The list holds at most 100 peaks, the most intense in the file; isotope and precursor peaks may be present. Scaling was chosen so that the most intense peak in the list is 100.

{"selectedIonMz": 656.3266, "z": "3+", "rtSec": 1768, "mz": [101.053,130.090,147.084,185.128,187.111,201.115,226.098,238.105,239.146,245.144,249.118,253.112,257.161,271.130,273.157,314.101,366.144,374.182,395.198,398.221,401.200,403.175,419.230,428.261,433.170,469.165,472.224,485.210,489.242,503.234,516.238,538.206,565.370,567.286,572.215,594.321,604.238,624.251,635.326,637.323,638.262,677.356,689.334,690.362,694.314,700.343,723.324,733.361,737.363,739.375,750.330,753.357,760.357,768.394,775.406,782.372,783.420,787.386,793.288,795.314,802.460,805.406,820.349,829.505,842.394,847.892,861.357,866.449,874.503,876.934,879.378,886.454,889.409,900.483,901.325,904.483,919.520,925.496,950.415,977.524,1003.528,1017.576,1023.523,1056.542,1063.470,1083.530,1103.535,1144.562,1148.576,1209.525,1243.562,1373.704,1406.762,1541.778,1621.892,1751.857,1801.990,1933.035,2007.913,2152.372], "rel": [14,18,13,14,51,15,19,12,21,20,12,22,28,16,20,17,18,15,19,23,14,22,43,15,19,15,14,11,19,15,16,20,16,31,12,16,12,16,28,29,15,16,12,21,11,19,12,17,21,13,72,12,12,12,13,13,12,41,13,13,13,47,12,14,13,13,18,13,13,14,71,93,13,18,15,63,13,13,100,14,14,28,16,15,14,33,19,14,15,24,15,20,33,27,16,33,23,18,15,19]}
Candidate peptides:
1) DVFDKLSVIAEDSESGKQ (probable)
Calculated mass: 1965.9531 Da; Explained intensity: 35%; Source protein: Interleukin-10 receptor subunit beta (IL10RB, Q08334); Taxon: Homo sapiens
Matched peaks: 187.111 a2, 201.115 y4-H2O^2+, 257.161 y2-H2O, 273.157 internal-SGK, 419.230 y4, 737.363 y14-NH3^2+, 750.330 y7, 787.386 b7-H2O, 805.406 b7, 861.357 y8-H2O, 876.934 y16^2+, 879.378 y8, 886.454 b8-H2O, 904.483 b8, 950.415 y9, 1017.576 b9, 1063.470 y10, 1144.562 y11-H2O

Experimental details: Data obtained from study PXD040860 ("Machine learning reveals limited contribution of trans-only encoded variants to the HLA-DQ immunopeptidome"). Organism(s): Homo sapiens. Sample details: run type: fraction series; strain: IHW09052; material: HLA-homozygous B lymphoblastoid cells; medium: RPMI with 15% fetal bovine serum and sodium pyruvate; extract: HLA-DQ-bound peptides (SPVL3 antibody affinity eluate); fraction: RP-HPLC fraction 23. Digestion enzyme: none used. MS instrument: TripleTOF 5600.